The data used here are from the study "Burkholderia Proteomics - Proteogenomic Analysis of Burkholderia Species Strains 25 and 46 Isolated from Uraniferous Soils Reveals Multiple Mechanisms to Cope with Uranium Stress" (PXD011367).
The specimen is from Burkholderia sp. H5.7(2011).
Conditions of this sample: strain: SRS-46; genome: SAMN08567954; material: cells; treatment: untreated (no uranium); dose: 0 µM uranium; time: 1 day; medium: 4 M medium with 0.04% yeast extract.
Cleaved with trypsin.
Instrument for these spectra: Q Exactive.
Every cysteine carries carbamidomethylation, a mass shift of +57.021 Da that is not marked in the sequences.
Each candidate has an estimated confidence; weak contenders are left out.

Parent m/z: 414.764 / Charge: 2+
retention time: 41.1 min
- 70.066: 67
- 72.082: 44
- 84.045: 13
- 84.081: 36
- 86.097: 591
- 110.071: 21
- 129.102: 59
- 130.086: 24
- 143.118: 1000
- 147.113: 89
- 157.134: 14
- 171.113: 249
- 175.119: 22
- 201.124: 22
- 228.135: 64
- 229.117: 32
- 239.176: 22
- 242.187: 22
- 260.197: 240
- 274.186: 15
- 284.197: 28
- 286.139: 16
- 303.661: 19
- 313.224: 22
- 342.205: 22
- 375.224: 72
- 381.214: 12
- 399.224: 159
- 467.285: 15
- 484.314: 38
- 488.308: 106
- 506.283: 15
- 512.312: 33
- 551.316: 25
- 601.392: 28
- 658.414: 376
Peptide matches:
- GLGLLDIK (confidence 99%)
Mods: none | Monoisotopic mass: 827.5117 Da | Explained intensity: 89% | Cleavages seen: 6 of 7 | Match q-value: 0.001 | Observed mass: 827.513 Da | Residues whose order the peaks leave open: G1-L2
Ion assignments:
147.113: y1+
260.197: y2+
375.224: y3+
488.308: y4+
601.392: y5+
658.414: y6+
171.113: b2+
228.135: b3+
129.102: y1-H2O+
130.086: y1-NH3+
242.187: y2-H2O+
551.316: b6-H2O+
143.118: a2+
201.124: internal LD-CO
229.117: internal LD
284.197: internal LGL
342.205: internal LLD
399.224: internal GLLD
84.081: Imm-K-NH3
86.097: Imm-L/I